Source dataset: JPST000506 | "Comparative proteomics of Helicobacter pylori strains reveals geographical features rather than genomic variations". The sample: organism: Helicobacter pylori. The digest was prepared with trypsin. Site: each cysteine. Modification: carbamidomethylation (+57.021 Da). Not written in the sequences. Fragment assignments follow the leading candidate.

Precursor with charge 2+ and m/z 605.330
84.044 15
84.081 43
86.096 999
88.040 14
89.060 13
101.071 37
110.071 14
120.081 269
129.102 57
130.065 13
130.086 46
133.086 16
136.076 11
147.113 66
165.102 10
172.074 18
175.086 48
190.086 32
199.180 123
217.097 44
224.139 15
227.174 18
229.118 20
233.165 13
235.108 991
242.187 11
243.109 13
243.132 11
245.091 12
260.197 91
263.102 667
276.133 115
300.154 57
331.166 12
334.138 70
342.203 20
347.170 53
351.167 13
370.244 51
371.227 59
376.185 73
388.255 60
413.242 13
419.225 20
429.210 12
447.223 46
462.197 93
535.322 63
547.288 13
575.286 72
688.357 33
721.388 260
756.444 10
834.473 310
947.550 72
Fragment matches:
84.044,immonium Q-NH3
84.081,immonium K-NH3
86.096,immonium L/I
88.040,a1
101.071,immonium Q
120.081,immonium F
129.102,y1-H2O
130.086,y1-NH3
147.113,y1
199.180,II-CO internal
227.174,II internal
229.118,ID internal
235.108,a2
242.187,y2-H2O
245.091,b2-H2O
260.197,y2
263.102,b2
276.133,FQ internal
300.154,IDA internal
334.138,DAF internal
342.203,IID internal
347.170,AFQ internal
370.244,y3-H2O
371.227,y3-NH3
376.185,b3
388.255,y3
413.242,IIDA internal
447.223,IDAF internal
462.197,DAFQ internal
535.322,y4
721.388,y6
834.473,y7
947.550,y8
Call: DFIIDAFQIK
Confidence in the match: low
Runners-up: DFIIDAFQLK (low)
Observed mass: 1208.645 Da